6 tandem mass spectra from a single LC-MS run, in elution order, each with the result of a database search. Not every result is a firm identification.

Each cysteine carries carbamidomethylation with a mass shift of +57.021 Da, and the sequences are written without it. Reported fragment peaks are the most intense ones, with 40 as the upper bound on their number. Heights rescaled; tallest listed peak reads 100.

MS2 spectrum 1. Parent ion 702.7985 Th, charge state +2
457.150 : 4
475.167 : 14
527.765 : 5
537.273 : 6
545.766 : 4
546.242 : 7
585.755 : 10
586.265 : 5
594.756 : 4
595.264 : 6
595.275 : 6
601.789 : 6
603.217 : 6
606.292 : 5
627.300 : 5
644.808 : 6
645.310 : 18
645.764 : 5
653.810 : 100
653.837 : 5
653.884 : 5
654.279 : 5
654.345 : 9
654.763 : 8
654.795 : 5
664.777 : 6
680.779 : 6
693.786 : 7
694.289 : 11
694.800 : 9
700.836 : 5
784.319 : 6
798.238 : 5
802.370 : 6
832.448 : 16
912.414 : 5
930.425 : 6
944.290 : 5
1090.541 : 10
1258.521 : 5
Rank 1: SEEEQSSSS(ph)VKK
Probability correct: 30%
Other possibilities: SEEEQSS(ph)SSVKK, 25%; SEEEQSSS(ph)SVKK, 25%; SEEEQS(ph)SSSVKK, 10%
Assigned peaks (first sequence): 653.81 = prec-H3PO4++, 832.45 = y8-H3PO4, 475.17 = b4, 694.29 = prec-NH3++, 585.76 = y10-H2O++, 1090.54 = y10-H3PO4, 693.79 = prec-H2O++, 802.37 = y7, 603.22 = b5, 930.43 = y8, 912.41 = y8-H2O, 457.15 = b4-H2O, 545.77 = y10-H3PO4++, 594.76 = y10++

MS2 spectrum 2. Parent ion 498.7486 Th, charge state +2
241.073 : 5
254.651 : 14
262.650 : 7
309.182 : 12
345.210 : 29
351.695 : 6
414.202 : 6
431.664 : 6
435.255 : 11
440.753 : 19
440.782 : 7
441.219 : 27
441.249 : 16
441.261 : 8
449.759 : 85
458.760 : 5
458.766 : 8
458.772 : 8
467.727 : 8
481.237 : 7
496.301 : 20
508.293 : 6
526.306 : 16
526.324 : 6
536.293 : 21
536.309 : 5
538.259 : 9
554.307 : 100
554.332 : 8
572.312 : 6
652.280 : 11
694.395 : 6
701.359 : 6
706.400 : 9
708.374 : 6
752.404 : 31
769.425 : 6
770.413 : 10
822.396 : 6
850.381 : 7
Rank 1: RNS(ph)TIPTK
Probability correct: 65%
Other possibilities: RNST(ph)IPTK, 25%
Assigned peaks (first sequence): 554.31 = b5-H3PO4, 449.76 = prec-H3PO4++, 752.40 = b7-H3PO4, 345.21 = y3, 441.22 = b4-H3PO4, 652.28 = b5, 850.38 = b7

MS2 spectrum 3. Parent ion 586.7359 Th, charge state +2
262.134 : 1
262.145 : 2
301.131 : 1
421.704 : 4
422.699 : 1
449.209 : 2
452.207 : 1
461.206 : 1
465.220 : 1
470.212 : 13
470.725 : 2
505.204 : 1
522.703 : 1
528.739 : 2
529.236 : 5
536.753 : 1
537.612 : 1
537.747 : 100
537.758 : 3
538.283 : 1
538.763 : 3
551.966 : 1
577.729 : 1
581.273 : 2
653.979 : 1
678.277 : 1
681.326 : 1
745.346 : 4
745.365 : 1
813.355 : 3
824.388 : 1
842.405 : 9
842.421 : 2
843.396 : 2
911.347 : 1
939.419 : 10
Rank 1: YS(ph)PPRDDDK
Probability correct: 98%
Bond coverage: 4 of 8
Residues whose order the peaks leave open: P4-D7, D8-K9
Assigned peaks: 537.75 = prec-H3PO4++, 842.41 = y7, 421.70 = y7++, 745.35 = y6, 813.36 = b7-H3PO4, 581.27 = int(PPRDD), 911.35 = b7, 824.39 = y7-H2O, 505.20 = y8++, 577.73 = prec-H2O++

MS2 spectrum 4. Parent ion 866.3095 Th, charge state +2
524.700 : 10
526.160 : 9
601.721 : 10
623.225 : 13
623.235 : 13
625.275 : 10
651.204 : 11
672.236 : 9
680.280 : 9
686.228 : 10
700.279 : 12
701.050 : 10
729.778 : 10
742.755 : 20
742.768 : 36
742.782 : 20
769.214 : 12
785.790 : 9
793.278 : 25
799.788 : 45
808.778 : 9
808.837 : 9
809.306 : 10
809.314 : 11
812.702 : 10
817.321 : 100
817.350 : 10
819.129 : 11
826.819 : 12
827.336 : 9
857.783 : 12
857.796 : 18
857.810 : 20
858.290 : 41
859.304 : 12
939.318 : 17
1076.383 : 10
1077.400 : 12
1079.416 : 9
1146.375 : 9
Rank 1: HGSY(ph)EDAVHS(ph)GALND
Probability correct: 95%
Bond coverage: 6 of 14
Residues whose order the peaks leave open: H1-D6, A7-V8, S10-A12
Assigned peaks: 817.32 = prec-H3PO4++, 799.79 = b14++, 742.77 = b13++, 793.28 = y7, 857.80 = prec-NH3++, 939.32 = b8, 769.21 = b6, 686.23 = b12++, 1076.38 = b9, 601.72 = b11-H3PO4++

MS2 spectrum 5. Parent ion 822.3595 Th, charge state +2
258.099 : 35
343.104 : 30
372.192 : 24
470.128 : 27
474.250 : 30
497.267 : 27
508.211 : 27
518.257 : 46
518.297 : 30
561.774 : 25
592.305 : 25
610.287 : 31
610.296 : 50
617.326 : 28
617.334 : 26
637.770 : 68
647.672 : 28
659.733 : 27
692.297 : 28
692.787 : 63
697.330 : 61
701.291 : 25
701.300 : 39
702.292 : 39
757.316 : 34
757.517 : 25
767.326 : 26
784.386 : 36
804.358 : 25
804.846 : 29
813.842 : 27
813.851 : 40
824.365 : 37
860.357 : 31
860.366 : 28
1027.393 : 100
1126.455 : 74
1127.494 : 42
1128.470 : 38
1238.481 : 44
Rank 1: IEQFVY(ph)SSPHDNK
Probability correct: 95%
Bond coverage: 7 of 12
Residues whose order the peaks leave open: I1-E2, Q3-F4, P9-D11, N12-K13
Assigned peaks: 1027.39 = y8, 1126.46 = y9, 692.79 = y11-NH3++, 697.33 = y6, 610.30 = y5, 518.26 = b4, 701.30 = y11++, 757.32 = y12-NH3++, 860.36 = b6, 343.10 = int(VY(ph)), 692.30 = b11++, 617.33 = b5, 813.84 = prec-NH3++, 767.33 = y7-NH3

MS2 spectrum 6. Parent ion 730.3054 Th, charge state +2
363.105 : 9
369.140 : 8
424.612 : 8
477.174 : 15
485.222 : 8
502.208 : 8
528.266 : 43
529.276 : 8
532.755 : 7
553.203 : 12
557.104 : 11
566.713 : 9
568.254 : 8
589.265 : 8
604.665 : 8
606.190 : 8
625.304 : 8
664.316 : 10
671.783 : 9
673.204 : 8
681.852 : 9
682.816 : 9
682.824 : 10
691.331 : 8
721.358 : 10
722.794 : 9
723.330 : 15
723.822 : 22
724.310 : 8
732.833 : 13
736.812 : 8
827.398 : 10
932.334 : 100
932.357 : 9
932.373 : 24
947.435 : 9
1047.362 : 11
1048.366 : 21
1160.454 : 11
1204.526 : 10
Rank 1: ALDLDPENDSY(ph)K
Probability correct: 85%
Bond coverage: 4 of 11
Residues whose order the peaks leave open: A1-D3, P6-D9, S10-K12
Assigned peaks: 932.33 = y7, 528.27 = b5, 477.17 = y3, 1047.36 = y8, 1160.45 = y9

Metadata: Species of origin: Homo sapiens. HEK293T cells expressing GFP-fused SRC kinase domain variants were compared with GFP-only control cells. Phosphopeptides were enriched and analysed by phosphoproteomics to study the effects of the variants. Proteolysis: trypsin.